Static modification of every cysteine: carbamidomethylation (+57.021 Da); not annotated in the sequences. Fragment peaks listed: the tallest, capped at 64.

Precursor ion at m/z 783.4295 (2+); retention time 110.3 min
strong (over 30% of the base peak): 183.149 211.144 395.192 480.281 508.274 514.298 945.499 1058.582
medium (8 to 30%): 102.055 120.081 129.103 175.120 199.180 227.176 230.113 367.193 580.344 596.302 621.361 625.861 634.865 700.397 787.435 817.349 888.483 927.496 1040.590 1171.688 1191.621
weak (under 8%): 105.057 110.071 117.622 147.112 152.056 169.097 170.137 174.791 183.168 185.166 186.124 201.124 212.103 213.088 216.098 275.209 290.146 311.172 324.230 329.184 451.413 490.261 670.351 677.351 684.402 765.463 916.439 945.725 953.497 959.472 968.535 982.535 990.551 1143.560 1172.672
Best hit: (pyro)-QSVPILGTSPISIDR (about even); or (pyro)-QSVPILGTSPLSIDR (about even)
Mass alone cannot separate the I and L versions.
Observed mass: 1564.844 Da
Peak annotations, assuming the first: 175.120 is y1, 290.146 is y2, 490.261 is y4, 700.397 is y6, 787.435 is y7, 888.483 is y8, 945.499 is y9, 1058.582 is y10, 634.865 is y12++, 684.402 is y13++, 395.192 is b4, 508.274 is b5, 621.361 is b6, 927.496 is y9-H2O, 1040.590 is y10-H2O, 625.861 is y12-H2O++, 480.281 is a5, 183.149 is int. PI-CO, 199.180 is int. IL-CO, 201.124 is int. IS, 211.144 is int. PI, 227.176 is int. IL, 324.230 is int. PIL

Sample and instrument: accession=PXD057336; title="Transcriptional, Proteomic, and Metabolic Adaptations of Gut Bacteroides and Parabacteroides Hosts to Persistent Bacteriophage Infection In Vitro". Protease: trypsin. Spectra were recorded on Orbitrap Exploris 480 using HCD fragmentation.